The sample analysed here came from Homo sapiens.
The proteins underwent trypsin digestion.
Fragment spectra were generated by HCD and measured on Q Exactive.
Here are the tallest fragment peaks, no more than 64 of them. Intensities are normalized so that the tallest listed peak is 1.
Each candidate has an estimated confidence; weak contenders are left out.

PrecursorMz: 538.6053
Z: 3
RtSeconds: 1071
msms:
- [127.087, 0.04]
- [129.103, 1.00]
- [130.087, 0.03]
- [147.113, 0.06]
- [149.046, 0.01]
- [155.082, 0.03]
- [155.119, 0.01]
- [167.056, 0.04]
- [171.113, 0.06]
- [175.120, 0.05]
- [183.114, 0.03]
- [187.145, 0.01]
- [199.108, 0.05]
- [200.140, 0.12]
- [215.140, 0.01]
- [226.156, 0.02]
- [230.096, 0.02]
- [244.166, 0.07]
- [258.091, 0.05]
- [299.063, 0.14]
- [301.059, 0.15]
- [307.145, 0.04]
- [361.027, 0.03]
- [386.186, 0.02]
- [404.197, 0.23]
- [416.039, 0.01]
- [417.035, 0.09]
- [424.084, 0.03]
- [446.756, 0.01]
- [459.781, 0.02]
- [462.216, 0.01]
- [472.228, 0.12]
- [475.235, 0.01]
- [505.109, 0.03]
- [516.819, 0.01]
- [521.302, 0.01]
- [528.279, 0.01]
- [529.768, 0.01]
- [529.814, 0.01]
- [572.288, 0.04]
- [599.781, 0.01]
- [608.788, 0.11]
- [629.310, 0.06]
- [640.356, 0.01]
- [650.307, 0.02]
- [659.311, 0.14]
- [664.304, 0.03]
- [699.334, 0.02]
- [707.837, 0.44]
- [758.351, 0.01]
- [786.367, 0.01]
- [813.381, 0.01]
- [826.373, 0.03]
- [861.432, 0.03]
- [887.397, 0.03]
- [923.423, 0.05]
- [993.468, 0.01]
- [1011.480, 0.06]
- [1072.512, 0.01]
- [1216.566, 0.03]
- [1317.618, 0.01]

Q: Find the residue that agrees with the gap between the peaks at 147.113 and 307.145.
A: They sit 160.032 apart, and that matches cysteine (C) with carbamidomethylation (residue mass 160.031).

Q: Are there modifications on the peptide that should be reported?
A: Yes. To be listed: carbamidomethylation on C15.

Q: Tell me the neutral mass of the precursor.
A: Taking the proton mass 1.00728 off the m/z and then multiplying by 3 gives 1612.794 Da.

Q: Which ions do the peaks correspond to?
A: 147.113 y1 +K, 307.145 y2 +C[Carbamidomethyl], 404.197 y3 +P, 475.235 y4 +A, 572.288 y5 +P, 629.310 y6 +G, 758.351 y7 +E, 887.397 y8 +E, 1072.512 y10 +GK, 1216.566 y12 +GS, 608.788 y12^2, 1317.618 y13 +T, 659.311 y13^2, 707.837 y14^2 +P, 472.228 y14^3, 200.140 b2 +AK, 129.103 y1-H2O, 130.087 y1-NH3, 386.186 y3-H2O, 599.781 y12-H2O^2, 650.307 y13-H2O^2, 183.114 b2-NH3, 528.279 int. PTGSGK

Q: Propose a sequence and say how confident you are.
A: AKPTGSGKEEGPAPC[Carbamidomethyl]K
Conf.: almost certain